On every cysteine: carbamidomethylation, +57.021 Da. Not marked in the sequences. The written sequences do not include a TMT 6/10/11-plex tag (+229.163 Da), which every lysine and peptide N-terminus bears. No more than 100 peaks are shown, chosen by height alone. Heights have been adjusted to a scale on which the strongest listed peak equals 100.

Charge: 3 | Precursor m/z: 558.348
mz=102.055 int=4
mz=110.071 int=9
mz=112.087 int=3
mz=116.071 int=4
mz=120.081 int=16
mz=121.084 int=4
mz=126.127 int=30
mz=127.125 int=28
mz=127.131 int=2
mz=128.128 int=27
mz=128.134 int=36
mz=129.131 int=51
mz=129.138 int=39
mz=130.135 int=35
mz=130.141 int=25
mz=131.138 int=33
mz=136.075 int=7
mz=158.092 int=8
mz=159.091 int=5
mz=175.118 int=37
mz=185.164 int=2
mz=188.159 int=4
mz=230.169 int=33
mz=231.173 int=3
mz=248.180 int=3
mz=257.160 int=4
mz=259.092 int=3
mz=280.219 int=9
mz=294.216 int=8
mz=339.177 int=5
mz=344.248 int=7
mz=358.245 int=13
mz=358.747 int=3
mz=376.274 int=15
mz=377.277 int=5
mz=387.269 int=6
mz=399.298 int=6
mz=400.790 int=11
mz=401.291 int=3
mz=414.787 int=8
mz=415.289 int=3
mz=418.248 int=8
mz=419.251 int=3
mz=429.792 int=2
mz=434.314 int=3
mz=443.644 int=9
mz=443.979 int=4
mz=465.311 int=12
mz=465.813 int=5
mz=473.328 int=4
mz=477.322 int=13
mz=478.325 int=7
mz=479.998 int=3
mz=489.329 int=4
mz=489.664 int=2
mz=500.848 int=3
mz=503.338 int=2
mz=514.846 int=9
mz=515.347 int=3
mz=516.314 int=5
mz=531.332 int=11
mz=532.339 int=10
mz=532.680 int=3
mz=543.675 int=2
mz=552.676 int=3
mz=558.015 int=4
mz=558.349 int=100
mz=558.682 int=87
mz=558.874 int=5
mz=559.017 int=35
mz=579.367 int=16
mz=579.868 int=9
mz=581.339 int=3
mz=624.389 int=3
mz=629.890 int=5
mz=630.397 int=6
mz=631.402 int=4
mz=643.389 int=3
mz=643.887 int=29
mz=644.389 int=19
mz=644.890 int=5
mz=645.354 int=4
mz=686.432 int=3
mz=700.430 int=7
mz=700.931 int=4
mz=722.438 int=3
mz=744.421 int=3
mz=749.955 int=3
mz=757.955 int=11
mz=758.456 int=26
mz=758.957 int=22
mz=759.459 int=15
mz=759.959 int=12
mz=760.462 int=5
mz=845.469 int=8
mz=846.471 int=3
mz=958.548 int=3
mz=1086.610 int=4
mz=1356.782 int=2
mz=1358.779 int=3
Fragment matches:
102.06 imm. E
112.09 imm. R-17
126.13 reporter ion
127.13 reporter ion
127.13 reporter ion
128.13 reporter ion
128.13 reporter ion
129.13 reporter ion
129.14 reporter ion
130.14 reporter ion
130.14 reporter ion
131.14 reporter ion
158.09 y1-17
175.12 y1
230.17 cleaved tag
231.17 cleaved tag+i
257.16 y2-17
294.22 b1(2+)
358.25 b2(2+)
358.75 b2(2+)+i
387.27 y3
414.79 b3(2+)
415.29 b3(2+)+i
465.31 b4(2+)
465.81 b4(2+)+i
514.85 b5(2+)
515.35 b5(2+)+i
516.31 y4
552.68 precursor-17(3+)
558.35 precursor(3+)
558.68 precursor(3+)+i
559.02 precursor(3+)+2i
579.37 b6(2+)
579.87 b6(2+)+i
643.89 b7(2+)
644.39 b7(2+)+i
644.89 b7(2+)+2i
645.35 y5
700.43 b8(2+)
700.93 b8(2+)+i
744.42 y6
845.47 y7
846.47 y7+i
958.55 y8
1086.61 y9
Call: KQITVEELVR (99%)
Modified residues: only the fixed ones
Theoretical neutral mass: 1672.0289 Da
Intensity explained: 70%
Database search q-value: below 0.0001
Protein match: Plectin (Plec, Q9QXS1)
Position in protein: 4034-4043
Neutral mass: 1672.022 Da
Order taken from the database: none

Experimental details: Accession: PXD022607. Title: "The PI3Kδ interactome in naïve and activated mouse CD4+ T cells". The sample originates from Mus musculus. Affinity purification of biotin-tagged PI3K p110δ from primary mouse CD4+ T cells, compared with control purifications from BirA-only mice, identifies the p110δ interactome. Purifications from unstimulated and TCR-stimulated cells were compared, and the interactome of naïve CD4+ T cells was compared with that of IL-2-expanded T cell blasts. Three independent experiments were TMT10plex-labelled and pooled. Sample conditions: material: CD4+ T cell blasts; extract: streptavidin affinity purification; mixed: p110δ-AviTag vs control pull-down, unstimulated vs TCR-stimulated. Enzymatic digestion was performed using trypsin. Precursors were fragmented using HCD; instrument: Q Exactive Plus.